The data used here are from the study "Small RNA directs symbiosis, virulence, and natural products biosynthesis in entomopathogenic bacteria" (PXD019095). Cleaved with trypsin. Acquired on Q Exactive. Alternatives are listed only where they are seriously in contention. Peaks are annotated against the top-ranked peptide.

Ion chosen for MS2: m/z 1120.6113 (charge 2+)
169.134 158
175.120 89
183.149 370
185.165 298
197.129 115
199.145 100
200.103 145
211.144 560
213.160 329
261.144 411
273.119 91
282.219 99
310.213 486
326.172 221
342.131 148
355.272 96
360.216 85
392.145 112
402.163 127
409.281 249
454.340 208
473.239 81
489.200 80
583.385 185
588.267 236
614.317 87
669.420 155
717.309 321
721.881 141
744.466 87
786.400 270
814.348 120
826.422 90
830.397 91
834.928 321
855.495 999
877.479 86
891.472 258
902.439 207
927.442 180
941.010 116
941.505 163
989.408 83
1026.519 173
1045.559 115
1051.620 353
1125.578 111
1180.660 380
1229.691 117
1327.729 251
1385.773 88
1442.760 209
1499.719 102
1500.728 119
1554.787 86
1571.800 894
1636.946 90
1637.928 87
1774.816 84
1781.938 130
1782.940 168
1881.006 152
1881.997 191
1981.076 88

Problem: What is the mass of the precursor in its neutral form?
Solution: Computed: 2239.208 Da. Method: (m/z − 1.00728) × 2.

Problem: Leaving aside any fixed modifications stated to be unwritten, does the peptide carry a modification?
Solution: None.

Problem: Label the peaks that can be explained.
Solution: 261.144 y2 +IE, 360.216 y3 +V, 669.420 y6 +PLV, 355.272 b3 +KIL, 454.340 b4 +V, 583.385 b5 +E, 855.495 b8 +SGQ, 1051.620 b10 +PV, 1180.660 b11 +E, 1327.729 b12 +F, 1442.760 b13 +D, 721.881 b13(2+), 1571.800 b14 +E, 786.400 b14(2+), 834.928 b15(2+) +P, 1781.938 b16 +L, 891.472 b16(2+), 1881.006 b17 +V, 941.010 b17(2+), 1554.787 b14-NH3, 826.422 b15-NH3(2+), 169.134 PV-CO internal, 183.149 PL-CO internal, 185.165 LV-CO internal, 197.129 PV internal, 199.145 VV internal, 211.144 PL internal, 213.160 LV internal, 273.119 SGQ internal, 310.213 PLV internal, 326.172 PVE internal, 342.131 DEP internal, 392.145 EFD internal, 402.163 ESGQ internal, 409.281 PLVV internal, 473.239 PVEF internal, 489.200 FDEP internal, 588.267 PVEFD internal, 717.309 PVEFDE internal, 941.505 b17(2+)+i, 1782.940 b16+i, 1881.997 b17+i

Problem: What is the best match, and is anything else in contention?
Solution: KILVESGQPVEFDEPLVVIE (confident, 99%)

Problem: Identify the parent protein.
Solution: Biotin carboxyl carrier protein of acetyl-CoA carboxylase (accB, A0A6L9JU80), residues 137 to 156.

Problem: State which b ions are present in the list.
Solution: b3, b4, b5, b8, b10, b11, b12, b13, b14, b15, b16 and b17.